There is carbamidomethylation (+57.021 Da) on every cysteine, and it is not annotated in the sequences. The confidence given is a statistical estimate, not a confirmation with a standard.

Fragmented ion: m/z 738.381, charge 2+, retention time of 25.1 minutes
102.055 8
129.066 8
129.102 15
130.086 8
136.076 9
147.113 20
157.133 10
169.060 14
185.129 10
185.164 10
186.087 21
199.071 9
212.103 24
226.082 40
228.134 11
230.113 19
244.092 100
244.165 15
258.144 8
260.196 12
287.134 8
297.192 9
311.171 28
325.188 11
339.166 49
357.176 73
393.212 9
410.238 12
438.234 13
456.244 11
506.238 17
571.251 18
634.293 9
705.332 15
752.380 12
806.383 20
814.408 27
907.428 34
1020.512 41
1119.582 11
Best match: ENLVLTTAQCAQK - near certain
Formula: C61H106N18O22S | Intensity explained: 63% | Bond coverage: 9 of 12 | Neutral mass: 1474.747 Da | Order taken from the database: E1-N2, C10-Q12
Annotation: 244.092 [b2]; 357.176 [b3]; 339.166 [b3-H2O]; 1020.512 [y9]; 226.082 [b2-H2O]; 907.428 [y8]; 806.383 [y7]; 147.113 [y1]; 506.238 [y4]; 705.332 [y6]; 129.102 [y1-H2O]; 438.234 [b4-H2O]; 1119.582 [y10]; 456.244 [b4]; 228.134 [internal NL]; 634.293 [y5]; 102.055 [a1]; 130.086 [y1-NH3]; 258.144 [y2-NH3]

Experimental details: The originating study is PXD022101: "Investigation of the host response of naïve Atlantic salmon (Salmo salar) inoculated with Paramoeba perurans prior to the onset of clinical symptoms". This sample is of Salmo salar origin. Proteins were proteolysed with trypsin. Instrument and fragmentation method: Q Exactive, HCD.